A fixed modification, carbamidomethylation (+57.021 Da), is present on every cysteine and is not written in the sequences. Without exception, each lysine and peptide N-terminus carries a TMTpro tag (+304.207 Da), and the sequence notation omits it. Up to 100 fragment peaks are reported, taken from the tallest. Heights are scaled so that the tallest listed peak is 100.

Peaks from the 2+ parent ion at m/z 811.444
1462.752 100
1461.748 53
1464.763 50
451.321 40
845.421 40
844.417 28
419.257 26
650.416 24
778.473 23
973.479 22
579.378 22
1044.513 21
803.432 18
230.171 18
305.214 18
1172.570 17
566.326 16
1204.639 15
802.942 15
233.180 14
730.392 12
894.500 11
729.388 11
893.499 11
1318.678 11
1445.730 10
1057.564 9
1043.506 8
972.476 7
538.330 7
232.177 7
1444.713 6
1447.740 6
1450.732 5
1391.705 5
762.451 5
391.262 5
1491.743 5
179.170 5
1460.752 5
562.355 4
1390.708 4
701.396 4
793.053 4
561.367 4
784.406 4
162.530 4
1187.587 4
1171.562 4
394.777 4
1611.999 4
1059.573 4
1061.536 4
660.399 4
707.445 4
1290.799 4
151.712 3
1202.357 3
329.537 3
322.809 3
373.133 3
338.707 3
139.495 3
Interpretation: NFYDQAQK (99%)
Matched intensity: 34%
Bond coverage: 7 of 7
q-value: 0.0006
Protein: Tetratricopeptide repeat protein 38 (Ttc38, A3KMP2)
Location: 190-197
Measured neutral mass: 1620.873 Da
Termini: one end was not made by the enzyme
Order not shown by the fragments: none
Peak assignments:
| m/z | ion |
|---|---|
| 305.214 | tag ion |
| 391.262 | a1+ |
| 419.257 | b1+ |
| 451.321 | y1+ |
| 538.330 | a2+ |
| 561.367 | y2-H2O+ |
| 562.355 | y2-NH3+ |
| 566.326 | b2+ |
| 579.378 | y2+ |
| 650.416 | y3+ |
| 701.396 | a3+ |
| 729.388 | b3+ |
| 778.473 | y4+ |
| 844.417 | b4+ |
| 893.499 | y5+ |
| 894.500 | y5+ iso1 |
| 972.476 | b5+ |
| 1043.506 | b6+ |
| 1171.562 | b7+ |

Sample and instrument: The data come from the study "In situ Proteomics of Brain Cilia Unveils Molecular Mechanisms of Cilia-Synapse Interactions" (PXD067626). Organism of origin: Mus musculus. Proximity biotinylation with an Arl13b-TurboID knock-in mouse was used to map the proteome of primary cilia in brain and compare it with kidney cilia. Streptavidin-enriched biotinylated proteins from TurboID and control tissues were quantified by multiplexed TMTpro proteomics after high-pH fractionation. Experimental condition: extract: streptavidin-enriched biotinylated proteins; fraction: fraction 6. Digest: trypsin. Fragmentation used: HCD.